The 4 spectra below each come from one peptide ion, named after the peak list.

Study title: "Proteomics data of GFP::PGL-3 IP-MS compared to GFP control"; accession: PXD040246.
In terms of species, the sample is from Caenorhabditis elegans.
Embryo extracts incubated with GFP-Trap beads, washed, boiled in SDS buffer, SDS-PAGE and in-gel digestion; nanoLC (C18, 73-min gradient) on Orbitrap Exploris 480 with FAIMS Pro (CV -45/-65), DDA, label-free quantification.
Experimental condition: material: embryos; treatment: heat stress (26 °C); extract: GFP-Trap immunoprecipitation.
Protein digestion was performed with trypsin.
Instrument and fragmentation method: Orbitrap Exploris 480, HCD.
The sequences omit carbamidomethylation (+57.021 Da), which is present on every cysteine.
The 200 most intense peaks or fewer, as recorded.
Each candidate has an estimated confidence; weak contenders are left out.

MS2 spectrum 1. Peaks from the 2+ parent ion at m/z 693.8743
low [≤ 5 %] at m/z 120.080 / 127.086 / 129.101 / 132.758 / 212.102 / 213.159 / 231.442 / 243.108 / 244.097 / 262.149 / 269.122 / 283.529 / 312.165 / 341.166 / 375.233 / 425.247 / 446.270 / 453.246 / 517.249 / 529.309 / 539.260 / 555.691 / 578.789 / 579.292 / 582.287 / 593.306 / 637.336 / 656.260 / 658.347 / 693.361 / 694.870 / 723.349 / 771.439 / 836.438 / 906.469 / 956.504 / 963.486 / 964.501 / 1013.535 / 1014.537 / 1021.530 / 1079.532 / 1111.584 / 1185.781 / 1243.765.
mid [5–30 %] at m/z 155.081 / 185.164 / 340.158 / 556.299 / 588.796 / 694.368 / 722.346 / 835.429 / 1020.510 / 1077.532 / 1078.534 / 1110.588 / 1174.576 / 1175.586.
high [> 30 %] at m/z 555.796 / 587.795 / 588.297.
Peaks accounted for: 262.149 [y2], 375.233 [y3], 446.270 [y4], 593.306 [y5], 722.346 [y6], 835.429 [y7], 906.469 [y8], 963.486 [y9], 1020.510 [y10], 1077.532 [y11], 1174.576 [y12], 587.795 [y12^2], 637.336 [y13^2], 213.159 [b2], 529.309 [y5-CH4SO], 658.347 [y6-CH4SO], 1013.535 [y11-CH4SO], 1110.588 [y12-CH4SO], 555.796 [y12-CH4SO^2], 578.789 [y12-H2O^2], 185.164 [a2], 127.086 [internal PG-CO], 155.081 [internal PG], 212.102 [internal PGG], 243.108 [internal GGGA], 269.122 [internal PGGG], 340.158 [internal PGGGA], 453.246 [internal PGGGAL], 556.299 [y12-CH4SO^2 M+1], 579.292 [y12-H2O^2 M+1], 588.297 [y12^2 M+1], 588.796 [y12^2 M+2], 723.349 [y6 M+1], 836.438 [y7 M+1], 1014.537 [y11-CH4SO M+1], 1078.534 [y11 M+1], 1079.532 [y11 M+2], 1111.584 [y12-CH4SO M+1], 1175.586 [y12 M+1]
Candidate peptides:
1. LVPGGGALEM(ox)ALSR | 99%
Calculated monoisotopic mass: 1385.7337 Da
Share of listed intensity explained: 88%
Bond coverage: 12 of 13
Protein: T-complex protein 1 subunit gamma (cct-3, Q9N4J8)

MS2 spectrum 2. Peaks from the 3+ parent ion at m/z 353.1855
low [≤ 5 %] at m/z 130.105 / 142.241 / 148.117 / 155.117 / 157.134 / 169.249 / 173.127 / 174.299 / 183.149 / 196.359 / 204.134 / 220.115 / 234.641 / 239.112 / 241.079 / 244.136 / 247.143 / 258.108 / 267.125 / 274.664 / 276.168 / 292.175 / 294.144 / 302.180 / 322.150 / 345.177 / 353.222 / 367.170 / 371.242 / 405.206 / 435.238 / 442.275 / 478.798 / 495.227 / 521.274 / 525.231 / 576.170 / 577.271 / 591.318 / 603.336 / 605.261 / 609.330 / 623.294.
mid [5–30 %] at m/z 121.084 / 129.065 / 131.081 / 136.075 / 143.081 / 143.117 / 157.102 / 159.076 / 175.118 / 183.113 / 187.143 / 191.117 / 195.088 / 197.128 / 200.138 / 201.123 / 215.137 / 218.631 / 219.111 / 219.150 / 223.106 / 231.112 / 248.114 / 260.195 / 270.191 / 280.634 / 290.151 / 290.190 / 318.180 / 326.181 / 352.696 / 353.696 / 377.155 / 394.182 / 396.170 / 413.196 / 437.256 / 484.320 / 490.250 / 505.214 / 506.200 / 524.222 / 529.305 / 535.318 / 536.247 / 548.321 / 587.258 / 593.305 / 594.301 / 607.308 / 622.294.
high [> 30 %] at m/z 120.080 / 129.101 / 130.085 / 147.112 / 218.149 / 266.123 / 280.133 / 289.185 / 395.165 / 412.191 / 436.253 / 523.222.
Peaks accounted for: 147.112 [y1], 218.149 [y2], 289.185 [y3], 436.253 [y4], 218.631 [y4^2], 535.318 [y5], 195.088 [b2], 266.123 [b3], 395.165 [b4], 523.222 [b5], 622.294 [b6], 129.101 [y1-H2O], 130.085 [y1-NH3], 200.138 [y2-H2O], 201.123 [y2-NH3], 248.114 [b3-H2O], 377.155 [b4-H2O], 505.214 [b5-H2O], 506.200 [b5-NH3], 605.261 [b6-NH3], 412.191 [b8-NH3^2], 367.170 [a4], 495.227 [a5], 129.065 [internal GA], 143.081 [internal AA], 191.117 [internal FA-CO], 219.111 [internal FA], 219.150 [internal VF-CO], 247.143 [internal VF], 258.108 [internal EQ], 290.151 [internal FAA], 318.180 [internal VFA], 120.080 [immonium F], 121.084 [immonium F M+1], 130.105 [y1-H2O M+1], 148.117 [y1 M+1], 220.115 [internal FA M+1], 267.125 [b3 M+1], 290.190 [y3 M+1], 396.170 [b4 M+1], 437.256 [y4 M+1], 524.222 [b5 M+1], 525.231 [b5 M+2], 623.294 [b6 M+1]
Candidate peptides:
1. HGAEQVFAAK | 99%
Calculated monoisotopic mass: 1056.5352 Da
Share of listed intensity explained: 69%
Bond coverage: 8 of 9
Protein: Chromatin-remodeling complex ATPase chain isw-1 (isw-1, P41877)

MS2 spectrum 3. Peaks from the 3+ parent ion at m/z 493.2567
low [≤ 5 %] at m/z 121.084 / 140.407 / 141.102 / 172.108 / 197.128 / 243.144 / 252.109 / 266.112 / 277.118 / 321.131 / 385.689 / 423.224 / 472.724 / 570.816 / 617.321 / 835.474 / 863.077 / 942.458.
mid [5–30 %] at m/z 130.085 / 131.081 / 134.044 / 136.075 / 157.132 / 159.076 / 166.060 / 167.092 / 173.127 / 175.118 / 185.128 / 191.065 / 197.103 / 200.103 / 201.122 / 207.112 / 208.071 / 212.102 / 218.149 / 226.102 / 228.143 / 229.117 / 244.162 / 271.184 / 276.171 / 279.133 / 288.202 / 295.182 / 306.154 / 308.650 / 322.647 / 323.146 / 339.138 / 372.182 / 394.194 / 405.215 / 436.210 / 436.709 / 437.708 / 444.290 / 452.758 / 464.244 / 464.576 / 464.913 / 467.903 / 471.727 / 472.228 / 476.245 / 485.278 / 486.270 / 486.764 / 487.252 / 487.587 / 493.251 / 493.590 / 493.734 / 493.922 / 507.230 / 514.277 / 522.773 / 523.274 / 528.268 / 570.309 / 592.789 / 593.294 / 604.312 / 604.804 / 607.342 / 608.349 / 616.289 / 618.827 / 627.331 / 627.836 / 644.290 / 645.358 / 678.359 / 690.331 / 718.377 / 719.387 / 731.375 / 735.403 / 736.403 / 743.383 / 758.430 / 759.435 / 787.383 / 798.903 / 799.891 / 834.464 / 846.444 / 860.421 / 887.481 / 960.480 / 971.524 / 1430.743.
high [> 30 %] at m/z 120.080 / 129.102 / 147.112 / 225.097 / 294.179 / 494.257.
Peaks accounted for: 147.112 [y1], 294.179 [y2], 423.224 [y3], 607.342 [y5], 735.403 [y6], 834.464 [y7], 971.524 [y8], 486.270 [y8^2], 570.309 [y10^2], 627.331 [y11^2], 464.244 [y12^3], 225.097 [b2], 339.138 [b3], 507.230 [b5], 644.290 [b6], 322.647 [b6^2], 372.182 [b7^2], 436.210 [b8^2], 942.458 [b9], 471.727 [b9^2], 528.268 [b10^2], 592.789 [b11^2], 129.102 [y1-H2O], 130.085 [y1-NH3], 276.171 [y2-H2O], 405.215 [y3-H2O], 718.377 [y6-NH3], 618.827 [y11-NH3^2], 321.131 [b3-H2O], 197.103 [a2], 616.289 [a6], 487.252 [p-H2O^3], 493.251 [p^3], 157.132 [internal AL-CO], 172.108 [internal QA-CO], 185.128 [internal AL], 200.103 [internal QA], 212.102 [internal NP], 252.109 [internal HN], 277.118 [internal EF], 306.154 [internal PAH], 604.312 [internal PAHVQA], 120.080 [immonium F], 121.084 [immonium F M+1], 226.102 [b2 M+1], 295.182 [y2 M+1], 323.146 [b6^2 M+1], 436.709 [b8^2 M+1], 464.576 [y12^3 M+1], 464.913 [y12^3 M+2], 472.228 [b9^2 M+1], 487.587 [p-H2O^3 M+1], 493.590 [p^3 M+1], 493.922 [p^3 M+2], 570.816 [y10^2 M+1], 593.294 [b11^2 M+1], 608.349 [y5 M+1], 627.836 [y11^2 M+1], 719.387 [y6-NH3 M+1], 736.403 [y6 M+1], 835.474 [y7 M+1]
Candidate peptides:
1. SHNPAHVQALEFK | 99%
Calculated monoisotopic mass: 1476.7474 Da
Share of listed intensity explained: 59%
Bond coverage: 11 of 12
Protein: Calponin-homology (CH) domain-containing protein (cpt-2, G5ECS9)

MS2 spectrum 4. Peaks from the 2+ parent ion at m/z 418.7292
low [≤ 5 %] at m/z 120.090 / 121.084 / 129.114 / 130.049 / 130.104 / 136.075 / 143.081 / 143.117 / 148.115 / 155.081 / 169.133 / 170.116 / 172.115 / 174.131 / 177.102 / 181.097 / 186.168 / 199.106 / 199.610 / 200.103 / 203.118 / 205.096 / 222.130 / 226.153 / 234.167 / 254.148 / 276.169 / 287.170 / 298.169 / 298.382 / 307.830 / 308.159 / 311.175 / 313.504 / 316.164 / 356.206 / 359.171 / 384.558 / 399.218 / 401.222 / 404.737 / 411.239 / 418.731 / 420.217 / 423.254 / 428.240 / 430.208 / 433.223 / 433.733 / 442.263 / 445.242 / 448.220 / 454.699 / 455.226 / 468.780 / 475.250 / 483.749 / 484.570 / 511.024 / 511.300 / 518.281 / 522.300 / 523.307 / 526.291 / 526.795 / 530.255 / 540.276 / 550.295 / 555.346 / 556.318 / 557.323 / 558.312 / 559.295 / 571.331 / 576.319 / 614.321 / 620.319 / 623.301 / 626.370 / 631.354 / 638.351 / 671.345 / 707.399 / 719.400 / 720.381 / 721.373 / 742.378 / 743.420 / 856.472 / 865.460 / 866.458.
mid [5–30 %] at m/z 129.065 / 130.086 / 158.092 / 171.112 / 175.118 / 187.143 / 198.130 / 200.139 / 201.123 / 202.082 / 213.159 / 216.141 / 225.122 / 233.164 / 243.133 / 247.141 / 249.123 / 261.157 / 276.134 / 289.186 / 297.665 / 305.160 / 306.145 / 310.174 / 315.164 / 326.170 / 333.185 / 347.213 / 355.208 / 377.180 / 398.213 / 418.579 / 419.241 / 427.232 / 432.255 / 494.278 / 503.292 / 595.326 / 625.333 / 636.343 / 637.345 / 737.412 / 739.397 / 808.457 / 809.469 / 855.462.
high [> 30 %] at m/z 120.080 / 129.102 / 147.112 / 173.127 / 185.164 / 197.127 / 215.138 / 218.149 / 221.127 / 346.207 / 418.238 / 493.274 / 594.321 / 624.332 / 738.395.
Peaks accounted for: 147.112 [y1], 218.149 [y2], 289.186 [y3], 346.207 [y4], 493.274 [y5], 247.141 [y5^2], 594.321 [y6], 297.665 [y6^2], 707.399 [y7], 243.133 [b2], 129.102 [y1-H2O], 130.086 [y1-NH3], 200.139 [y2-H2O], 201.123 [y2-NH3], 225.122 [b2-H2O], 326.170 [b3-H2O], 530.255 [b5-H2O], 215.138 [a2], 129.065 [internal GA], 143.081 [internal AA], 177.102 [internal FG-CO], 200.103 [internal GAA], 205.096 [internal FG], 221.127 [internal TF-CO], 249.123 [internal TF], 276.134 [internal FGA], 306.145 [internal TFG], 377.180 [internal TFGA], 120.080 [immonium F], 121.084 [immonium F M+1], 148.115 [y1 M+1], 216.141 [a2 M+1], 222.130 [internal TF-CO M+1], 298.169 [y6^2 M+1], 347.213 [y4 M+1], 494.278 [y5 M+1], 595.326 [y6 M+1]
Candidate peptides:
1. EITFGAAK | 99%
Calculated monoisotopic mass: 835.4440 Da
Share of listed intensity explained: 49%
Bond coverage: 7 of 7
Protein: T-complex protein 1 subunit epsilon (cct-5, P47209)